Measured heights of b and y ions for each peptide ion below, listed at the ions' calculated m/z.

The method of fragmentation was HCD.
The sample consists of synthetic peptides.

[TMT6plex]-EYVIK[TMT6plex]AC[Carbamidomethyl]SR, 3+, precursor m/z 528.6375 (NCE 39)
	175.119 100.00 [y1]
	262.151 12.00 [y2]
	359.213 85.99 [b1]
	422.182 8.00 [y3]
	425.742 3.00 [y5++]
	482.284 7.00 [y6++]
	493.219 20.00 [y4]
	522.276 64.01 [b2]
	531.818 8.00 [y7++]
	546.347 41.99 [b5++]
	581.865 16.00 [b6++]
	613.350 21.00 [y8++]
	621.345 58.01 [b3]
	661.881 6.00 [b7++]
	734.429 20.00 [b4]
	850.477 10.00 [y5]
	963.561 12.00 [y6]
	1062.629 6.00 [y7]
	1225.693 5.00 [y8]

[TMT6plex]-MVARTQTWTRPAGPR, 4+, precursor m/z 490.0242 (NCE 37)
	175.119 21.74 [y1]
	249.145 17.40 [y5++]
	329.193 13.05 [y3]
	344.212 8.70 [b4++]
	361.211 21.74 [b1]
	377.720 8.70 [y7++]
	400.230 17.40 [y4]
	458.765 8.70 [b6++]
	460.279 30.44 [b2]
	470.759 17.40 [y8++]
	487.605 26.10 [b10+++]
	497.283 100.00 [y5]
	509.289 21.74 [b7++]
	521.283 30.44 [y9++]
	531.316 17.40 [b3]
	532.962 8.70 [y14+++]
	562.642 34.79 [b13+++]
	585.312 21.74 [y10++]
	594.993 13.05 [b14+++]
	602.329 34.79 [b8++]
	635.836 34.79 [y11++]
	652.853 13.05 [b9++]

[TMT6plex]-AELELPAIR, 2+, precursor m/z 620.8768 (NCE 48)
	175.119 75.00 [y1]
	288.203 9.00 [y2]
	301.207 25.00 [b1]
	359.240 1.00 [y3]
	430.250 58.98 [b2]
	456.293 25.00 [y4]
	543.334 40.99 [b3]
	569.377 26.00 [y5]
	672.377 100.00 [b4]
	698.420 4.00 [y6]
	785.461 28.00 [b5]
	811.504 10.00 [y7]
	882.513 4.00 [b6]
	940.546 3.00 [y8]
	953.551 2.00 [b7]

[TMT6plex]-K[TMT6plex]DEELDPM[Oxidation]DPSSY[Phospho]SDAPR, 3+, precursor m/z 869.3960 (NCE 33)
	175.119 3.00 [y1]
	272.172 6.00 [y2]
	343.209 21.00 [y3]
	351.731 10.00 [b2++]
	416.252 4.00 [b3++]
	480.774 9.00 [b4++]
	530.211 6.00 [y9++]
	537.316 6.00 [b5++]
	545.268 1.00 [y5]
	594.829 100.00 [b6++]
	643.356 3.00 [b7++]
	702.455 2.00 [b2]
	709.768 8.00 [y12++]
	716.873 2.00 [b8++]
	774.387 15.00 [b9++]
	788.297 1.00 [y6]
	875.329 2.00 [y7]
	960.540 2.00 [b4]
	962.362 3.00 [y8]
	1059.414 24.00 [y9]
	1073.624 2.00 [b5]
	1174.441 3.00 [y10]
	1188.651 12.00 [b6]
	1418.529 4.00 [y12]

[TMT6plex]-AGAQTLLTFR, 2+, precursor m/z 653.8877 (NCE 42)
	175.119 85.99 [y1]
	301.207 33.01 [b1]
	322.187 22.00 [y2]
	358.229 23.00 [b2]
	423.235 16.00 [y3]
	429.266 32.01 [b3]
	536.319 11.00 [y4]
	557.324 58.98 [b4]
	649.403 9.00 [y5]
	658.372 100.00 [b5]
	750.451 9.00 [y6]
	771.456 64.01 [b6]
	878.509 8.00 [y7]
	884.540 21.00 [b7]
	949.547 6.00 [y8]
	985.588 6.00 [b8]
	1006.568 24.00 [y9]

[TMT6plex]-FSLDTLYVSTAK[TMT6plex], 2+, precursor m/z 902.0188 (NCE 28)
	376.276 48.00 [y1]
	377.239 45.00 [b1]
	447.313 24.00 [y2]
	464.271 25.00 [b2]
	548.361 22.00 [y3]
	577.355 23.00 [b3]
	635.393 68.02 [y4]
	692.382 100.00 [b4]
	734.461 33.01 [y5]
	793.429 25.00 [b5]
	897.524 48.00 [y6]
	906.513 41.99 [b6]
	1010.608 13.00 [y7]
	1069.577 26.00 [b7]
	1111.656 45.00 [y8]
	1168.645 20.00 [b8]
	1226.683 12.00 [y9]
	1255.677 7.00 [b9]
	1339.767 9.00 [y10]
	1356.725 2.00 [b10]
	1426.799 12.00 [y11]

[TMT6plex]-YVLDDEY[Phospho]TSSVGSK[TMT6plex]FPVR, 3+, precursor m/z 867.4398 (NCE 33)
	175.119 39.99 [y1]
	371.240 26.00 [y3]
	393.234 30.00 [b1]
	438.287 5.00 [y5++]
	481.803 7.00 [y6++]
	492.302 24.00 [b2]
	510.314 23.00 [y7++]
	518.309 10.00 [y4]
	559.848 9.00 [y8++]
	603.364 10.00 [y9++]
	605.386 15.00 [b3]
	646.880 7.00 [y10++]
	697.404 4.00 [y11++]
	720.413 34.01 [b4]
	818.919 8.00 [y12++]
	835.440 100.00 [b5]
	883.440 20.00 [y13++]
	940.953 25.00 [y14++]
	964.482 14.00 [b6]
	998.467 5.00 [y15++]
	1019.620 10.00 [y7]
	1042.005 4.00 [b14++]
	1055.009 14.00 [y16++]
	1104.543 13.00 [y17++]
	1115.540 9.00 [b15++]
	1207.512 5.00 [b7]
	1213.600 15.00 [b17++]

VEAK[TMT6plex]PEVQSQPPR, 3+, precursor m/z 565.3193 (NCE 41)
	175.119 73.00 [y1]
	229.118 72.02 [b2]
	272.172 10.00 [y2]
	369.224 60.99 [y3]
	497.283 20.00 [y4]
	584.315 54.98 [y5]
	657.413 39.99 [b4]
	697.901 12.00 [y10++]
	712.374 52.98 [y6]
	733.420 18.01 [y11++]
	811.442 66.02 [y7]
	883.509 11.00 [b6]
	940.485 27.00 [y8]
	1037.537 100.00 [y9]

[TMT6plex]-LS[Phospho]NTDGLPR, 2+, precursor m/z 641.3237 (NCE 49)
	175.119 37.01 [y1]
	272.172 40.99 [y2]
	343.254 20.00 [b1]
	385.256 3.00 [y3]
	442.277 100.00 [y4]
	557.304 3.00 [y5]
	624.296 1.00 [b3]
	658.352 2.00 [y6]
	772.395 3.00 [y7]

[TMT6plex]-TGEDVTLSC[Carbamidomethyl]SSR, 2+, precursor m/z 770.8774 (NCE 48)
	175.119 40.99 [y1]
	262.151 8.00 [y2]
	331.218 15.00 [b1]
	349.183 8.00 [y3]
	355.169 3.00 [y6++]
	388.239 10.00 [b2]
	509.214 7.00 [y4]
	517.282 15.00 [b3]
	596.246 7.00 [y5]
	632.309 100.00 [b4]
	709.330 7.00 [y6]
	731.377 21.00 [b5]
	810.377 5.00 [y7]
	832.425 18.99 [b6]
	909.446 16.00 [y8]
	945.509 2.00 [b7]
	1024.473 4.00 [y9]

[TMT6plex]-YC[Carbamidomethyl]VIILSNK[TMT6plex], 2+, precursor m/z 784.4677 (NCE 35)
	376.276 60.01 [y1]
	393.234 89.99 [b1]
	490.319 42.99 [y2]
	553.264 87.01 [b2]
	577.351 89.99 [y3]
	652.333 87.99 [b3]
	690.435 75.98 [y4]
	765.417 100.00 [b4]
	803.519 60.01 [y5]
	878.501 60.01 [b5]
	916.603 34.01 [y6]
	991.585 29.00 [b6]
	1015.671 13.00 [y7]
	1078.617 10.00 [b7]
	1175.702 18.99 [y8]
	1192.660 3.00 [b8]